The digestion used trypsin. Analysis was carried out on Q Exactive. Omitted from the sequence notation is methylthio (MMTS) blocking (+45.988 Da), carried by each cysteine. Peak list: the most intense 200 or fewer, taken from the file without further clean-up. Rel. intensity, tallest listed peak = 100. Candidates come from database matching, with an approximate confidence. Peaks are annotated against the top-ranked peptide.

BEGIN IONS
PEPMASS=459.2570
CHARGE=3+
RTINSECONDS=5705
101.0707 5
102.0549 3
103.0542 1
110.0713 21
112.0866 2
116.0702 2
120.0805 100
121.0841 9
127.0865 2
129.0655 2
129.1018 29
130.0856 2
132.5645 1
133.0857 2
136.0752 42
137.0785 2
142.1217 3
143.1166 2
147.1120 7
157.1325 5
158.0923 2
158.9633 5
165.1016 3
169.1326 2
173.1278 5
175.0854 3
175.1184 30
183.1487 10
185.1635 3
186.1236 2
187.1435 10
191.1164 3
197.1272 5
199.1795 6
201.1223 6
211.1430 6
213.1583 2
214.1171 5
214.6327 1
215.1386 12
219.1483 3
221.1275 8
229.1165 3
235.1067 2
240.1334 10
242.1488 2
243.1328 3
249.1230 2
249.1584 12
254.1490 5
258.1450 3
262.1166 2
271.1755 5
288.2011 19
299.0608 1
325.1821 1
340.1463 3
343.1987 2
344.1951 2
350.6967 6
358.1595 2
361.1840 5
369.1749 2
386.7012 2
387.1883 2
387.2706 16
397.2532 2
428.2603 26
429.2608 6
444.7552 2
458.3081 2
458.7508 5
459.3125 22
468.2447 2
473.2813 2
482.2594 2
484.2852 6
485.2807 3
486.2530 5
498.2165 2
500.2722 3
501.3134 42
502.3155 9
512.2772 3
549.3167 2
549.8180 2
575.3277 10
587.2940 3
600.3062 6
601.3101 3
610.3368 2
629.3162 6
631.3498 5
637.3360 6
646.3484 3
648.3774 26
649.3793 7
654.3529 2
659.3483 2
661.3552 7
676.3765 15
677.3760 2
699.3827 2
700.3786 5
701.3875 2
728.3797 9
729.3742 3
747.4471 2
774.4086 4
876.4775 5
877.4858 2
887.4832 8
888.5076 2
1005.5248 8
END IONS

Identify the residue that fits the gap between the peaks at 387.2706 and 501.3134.
The observed gap, 114.0428, agrees with the residue mass of asparagine (N), 114.0429.

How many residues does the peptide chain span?
11 residues long.

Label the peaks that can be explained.
102.0549 → imm. E
112.0866 → imm. R-NH3
120.0805 → imm. F
121.0841 → imm. F iso1
158.0923 → y(1)-NH3
175.1184 → y(1)
185.1635 → VI-CO internal
186.1236 → NV-CO internal
201.1223 → EV-CO internal
213.1583 → VI internal
214.1171 → NV internal
215.1386 → a(2)
229.1165 → EV internal
240.1334 → EK-H2O internal
243.1328 → b(2)
258.1450 → EK internal
262.1166 → FN internal
271.1755 → y(2)-NH3
288.2011 → y(2)
340.1463 → EEV-H2O internal
358.1595 → EEV internal
361.1840 → VFN internal
369.1749 → EKE-H2O internal
387.1883 → EKE internal
387.2706 → y(3)
482.2594 → b(4)-H2O
484.2852 → y(4)-NH3
486.2530 → KEEV internal
500.2722 → b(4)
501.3134 → y(4)
502.3155 → y(4) iso1
629.3162 → b(5)
631.3498 → y(5)-NH3
648.3774 → y(5)
649.3793 → y(5) iso1
728.3797 → b(6)
747.4471 → y(6)
876.4775 → y(7)
877.4858 → y(7) iso1
1005.5248 → y(8)

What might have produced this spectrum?
IEKEEVFNVIR
Reliability: secure

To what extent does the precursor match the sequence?
Taking 459.2575 as the calculated m/z, the error equals -1.1 ppm.

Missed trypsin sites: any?
Missed after K3; count 1.

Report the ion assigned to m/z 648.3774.
You are looking at y(5) at m/z 648.3774, which corresponds to the last 5 residues (FNVIR), charge 1+.